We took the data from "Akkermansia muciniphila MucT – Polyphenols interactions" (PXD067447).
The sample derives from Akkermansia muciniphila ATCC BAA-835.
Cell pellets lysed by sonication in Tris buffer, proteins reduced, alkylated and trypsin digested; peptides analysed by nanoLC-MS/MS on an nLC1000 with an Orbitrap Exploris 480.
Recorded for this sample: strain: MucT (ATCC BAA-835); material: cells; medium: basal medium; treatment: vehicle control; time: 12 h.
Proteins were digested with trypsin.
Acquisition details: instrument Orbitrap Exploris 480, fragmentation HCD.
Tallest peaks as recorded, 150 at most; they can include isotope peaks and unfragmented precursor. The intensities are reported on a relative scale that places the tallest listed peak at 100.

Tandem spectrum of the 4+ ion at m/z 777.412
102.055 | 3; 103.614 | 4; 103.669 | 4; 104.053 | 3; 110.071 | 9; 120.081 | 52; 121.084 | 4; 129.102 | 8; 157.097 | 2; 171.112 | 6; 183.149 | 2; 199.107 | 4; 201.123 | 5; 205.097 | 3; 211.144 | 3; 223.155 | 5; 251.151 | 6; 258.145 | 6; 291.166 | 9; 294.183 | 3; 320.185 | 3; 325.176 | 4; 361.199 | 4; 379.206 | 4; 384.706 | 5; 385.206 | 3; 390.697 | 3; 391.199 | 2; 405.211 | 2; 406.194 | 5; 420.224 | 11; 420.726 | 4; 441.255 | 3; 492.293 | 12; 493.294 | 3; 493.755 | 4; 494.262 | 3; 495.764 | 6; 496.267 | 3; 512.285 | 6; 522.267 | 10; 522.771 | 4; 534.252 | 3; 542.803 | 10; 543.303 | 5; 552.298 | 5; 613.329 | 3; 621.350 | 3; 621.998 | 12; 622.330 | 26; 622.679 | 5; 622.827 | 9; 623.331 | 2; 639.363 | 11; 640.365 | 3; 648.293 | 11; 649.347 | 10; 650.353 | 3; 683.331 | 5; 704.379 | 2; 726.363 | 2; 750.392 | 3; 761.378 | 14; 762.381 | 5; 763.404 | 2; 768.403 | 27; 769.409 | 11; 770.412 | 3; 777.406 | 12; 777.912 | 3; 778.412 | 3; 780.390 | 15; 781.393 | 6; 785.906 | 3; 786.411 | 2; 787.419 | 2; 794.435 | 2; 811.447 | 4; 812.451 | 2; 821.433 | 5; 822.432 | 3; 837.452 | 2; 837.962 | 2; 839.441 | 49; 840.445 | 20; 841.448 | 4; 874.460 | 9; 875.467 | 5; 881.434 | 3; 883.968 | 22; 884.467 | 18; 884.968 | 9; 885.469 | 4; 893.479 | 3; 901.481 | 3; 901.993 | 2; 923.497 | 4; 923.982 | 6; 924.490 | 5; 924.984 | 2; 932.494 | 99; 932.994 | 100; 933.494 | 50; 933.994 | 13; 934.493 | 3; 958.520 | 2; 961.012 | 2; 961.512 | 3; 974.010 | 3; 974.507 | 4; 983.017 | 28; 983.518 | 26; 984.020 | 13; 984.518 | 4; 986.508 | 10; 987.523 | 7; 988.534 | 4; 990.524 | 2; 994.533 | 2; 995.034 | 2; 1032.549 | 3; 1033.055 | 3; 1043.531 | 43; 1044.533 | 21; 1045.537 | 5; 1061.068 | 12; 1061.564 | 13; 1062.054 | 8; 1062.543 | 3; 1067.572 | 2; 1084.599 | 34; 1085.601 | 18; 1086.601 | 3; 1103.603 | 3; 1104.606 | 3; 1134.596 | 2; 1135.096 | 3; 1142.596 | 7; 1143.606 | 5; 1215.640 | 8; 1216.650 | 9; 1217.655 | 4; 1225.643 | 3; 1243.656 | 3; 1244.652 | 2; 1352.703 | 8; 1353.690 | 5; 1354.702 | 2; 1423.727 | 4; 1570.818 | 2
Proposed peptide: HIQLFEAFGVTPPVFAHMPLILNQDGSK - 0.99
Monoisotopic mass: 3105.6110 Da | Backbone bonds with an ion: 23 of 27 | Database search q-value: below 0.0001 | Source protein: Glutamate--tRNA ligase (gltX, B2UN91) | Location: 184-211 | Organism: Akkermansia muciniphila
Labelled peaks: E immonium at 102.055, M immonium at 104.053, H immonium at 110.071, F immonium at 120.081, F immonium isotope at 121.084, y1-H2O at 129.102, int GV at 157.097, int TP-CO at 171.112, int PL-CO at 183.149, int TP at 199.107, int VT at 201.123, int FG at 205.097, int PL at 211.144, a2 at 223.155, b2 at 251.151, int GVT at 258.145, y3 at 291.166, int PPV at 294.183, b5^2+ at 320.185, b3-H2O at 361.199, b3 at 379.206, b6^2+ at 384.706, b6^2+ isotope at 385.206, int FGVT at 405.211, y4 at 406.194, b7^2+ at 420.224, b7^2+ isotope at 420.726, b4 at 492.293, b4 isotope at 493.294, b8^2+ at 493.755, int PPVFA at 512.285, b9^2+ at 522.267, b9^2+ isotope at 522.771, y5 at 534.252, y10^2+ at 542.803, y10^2+ isotope at 543.303, b5-H2O at 621.350, y17^3+ at 621.998, b11^2+ at 622.330, b11^2+ isotope at 622.827, b11^2+ 2nd isotope at 623.331, b5 at 639.363, b5 isotope at 640.365, y6 at 648.293, int PPVFAH at 649.347, int PPVFAH isotope at 650.353, int PVFAHM at 683.331, b6-H2O at 750.392, y7 at 761.378, y7 isotope at 762.381, b6 at 768.403, b6 isotope at 769.409, b6 2nd isotope at 770.412, parent^4+ at 777.406, y14^2+ at 785.906, y14^2+ isotope at 786.411, a7 at 811.447, a7 isotope at 812.451, b7-H2O at 821.433, b7-H2O isotope at 822.432, b7 at 839.441, b7 isotope at 840.445, b7 2nd isotope at 841.448, y8 at 874.460, y8 isotope at 875.467, y16^2+ at 883.968, y16^2+ isotope at 884.467, y16^2+ 2nd isotope at 884.968, y16^2+ 3rd isotope at 885.469, y17-H2O^2+ at 923.497, y17-NH3^2+ at 923.982, y17-NH3^2+ isotope at 924.490, y17-NH3^2+ 2nd isotope at 924.984, y17^2+ at 932.494, y17^2+ isotope at 932.994, y17^2+ 2nd isotope at 933.494, y17^2+ 3rd isotope at 933.994, a8 at 958.520, y18-H2O^2+ at 974.010, y18-NH3^2+ at 974.507, y18^2+ at 983.017, y18^2+ isotope at 983.518, y18^2+ 2nd isotope at 984.020, y18^2+ 3rd isotope at 984.518, b8 at 986.508, y27^3+ at 990.524, y19^2+ at 1032.549, y19^2+ isotope at 1033.055, b9 at 1043.531, b9 isotope at 1044.533, b9 2nd isotope at 1045.537, y20^2+ at 1061.068, y20^2+ isotope at 1061.564, y10-NH3 at 1067.572, y10 at 1084.599, y10 isotope at 1085.601, y10 2nd isotope at 1086.601, y21^2+ at 1134.596, y21^2+ isotope at 1135.096, b10 at 1142.596, b10 isotope at 1143.606, y11 at 1215.640, y11 isotope at 1216.650, y11 2nd isotope at 1217.655, b11-H2O at 1225.643, b11 at 1243.656, b11 isotope at 1244.652, y12 at 1352.703, y13 at 1423.727, y14 at 1570.818